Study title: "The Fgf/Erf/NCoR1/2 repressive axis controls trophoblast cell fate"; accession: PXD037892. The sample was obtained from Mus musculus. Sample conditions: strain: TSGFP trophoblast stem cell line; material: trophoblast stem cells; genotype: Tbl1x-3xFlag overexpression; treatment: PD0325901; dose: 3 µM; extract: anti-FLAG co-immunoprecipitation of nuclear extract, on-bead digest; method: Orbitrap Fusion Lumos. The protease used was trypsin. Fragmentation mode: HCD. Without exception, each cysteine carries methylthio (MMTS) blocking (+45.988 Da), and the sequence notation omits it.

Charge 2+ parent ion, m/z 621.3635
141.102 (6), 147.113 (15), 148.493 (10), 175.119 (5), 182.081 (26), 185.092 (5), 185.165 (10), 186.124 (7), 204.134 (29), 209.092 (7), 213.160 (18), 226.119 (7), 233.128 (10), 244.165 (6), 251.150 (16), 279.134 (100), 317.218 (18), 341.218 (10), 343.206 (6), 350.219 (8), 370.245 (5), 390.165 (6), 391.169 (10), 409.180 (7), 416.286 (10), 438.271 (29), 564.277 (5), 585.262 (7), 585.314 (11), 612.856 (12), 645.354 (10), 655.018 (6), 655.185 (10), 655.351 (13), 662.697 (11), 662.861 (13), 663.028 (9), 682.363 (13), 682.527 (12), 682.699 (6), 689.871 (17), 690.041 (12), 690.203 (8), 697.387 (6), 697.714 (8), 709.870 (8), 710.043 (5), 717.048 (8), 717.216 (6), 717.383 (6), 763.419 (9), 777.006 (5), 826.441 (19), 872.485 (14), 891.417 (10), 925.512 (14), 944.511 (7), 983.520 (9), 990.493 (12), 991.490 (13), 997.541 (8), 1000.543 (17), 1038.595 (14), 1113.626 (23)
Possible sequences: {"KLQNLNDVLGK": 0.99}
PTMs: none; Monoisotopic mass: 1240.7139 Da; Backbone bonds with an ion: 8 of 10; From protein: ATPase family AAA domain-containing protein 5 (Atad5, Q4QY64); Location: 753-763; Organism: Mus musculus; Precursor neutral mass: 1240.712 Da; Residues whose order the peaks leave open: N4-L5, N6-D7
Fragment annotation: y1 at 147.113, y2 at 204.134, y3 at 317.218, y4 at 416.286, y6 at 645.354, y8 at 872.485, y9 at 1000.543, y10 at 1113.626, b3 at 370.245, b7 at 826.441, b8 at 925.512, b9 at 1038.595, y2-H2O at 186.124, y9-NH3 at 983.520, parent-NH3 2+ at 612.856